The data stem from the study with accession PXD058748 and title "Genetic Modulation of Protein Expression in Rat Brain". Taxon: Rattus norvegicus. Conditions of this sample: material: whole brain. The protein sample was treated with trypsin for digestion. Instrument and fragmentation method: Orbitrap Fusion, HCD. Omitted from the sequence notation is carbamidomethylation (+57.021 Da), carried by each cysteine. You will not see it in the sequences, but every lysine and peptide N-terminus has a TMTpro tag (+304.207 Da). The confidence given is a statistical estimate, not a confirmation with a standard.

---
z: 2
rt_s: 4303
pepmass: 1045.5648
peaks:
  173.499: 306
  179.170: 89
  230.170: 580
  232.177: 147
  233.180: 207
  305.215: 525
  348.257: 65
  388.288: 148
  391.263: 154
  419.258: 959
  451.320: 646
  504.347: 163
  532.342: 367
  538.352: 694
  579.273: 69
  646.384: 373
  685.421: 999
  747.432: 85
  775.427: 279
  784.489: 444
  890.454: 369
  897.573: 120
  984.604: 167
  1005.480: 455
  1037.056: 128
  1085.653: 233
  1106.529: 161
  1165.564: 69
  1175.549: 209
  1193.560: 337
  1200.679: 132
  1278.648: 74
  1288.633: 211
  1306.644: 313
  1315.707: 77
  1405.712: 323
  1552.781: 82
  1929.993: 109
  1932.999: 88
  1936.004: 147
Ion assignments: y1+ 451.320, y2+ 538.352, y3+ 685.421, y4+ 784.489, y5+ 897.573, y6+ 984.604, y7+ 1085.653, y8+ 1200.679, y9+ 1315.707, b1+ 419.258, b2+ 532.342, b3+ 646.384, b4+ 775.427, b5+ 890.454, b6+ 1005.480, b7+ 1106.529, b8+ 1193.560, b9+ 1306.644, b10+ 1405.712, b11+ 1552.781, b8-H2O+ 1175.549, b9-H2O+ 1288.633, a1+ 391.263, a2+ 504.347, a4+ 747.432, a8+ 1165.564, a9+ 1278.648, precursor-NH3++ 1037.056, tag ion 305.215
Top candidate: NLNEDDTSLVFSK
Probability correct: 99%
Could also be: none close
Modified residues: only the fixed ones
Molecular formula: C79[13C]14H150N18[15N]4O31
Calculated monoisotopic mass: 2089.1188 Da
Precursor error: -1.8 ppm
Share of listed intensity explained: 82%
Protein match: Neurolysin, mitochondrial (Nln, P42676)
Position in protein: 205-217
Observed mass: 2089.115 Da
Residues whose order the peaks leave open: none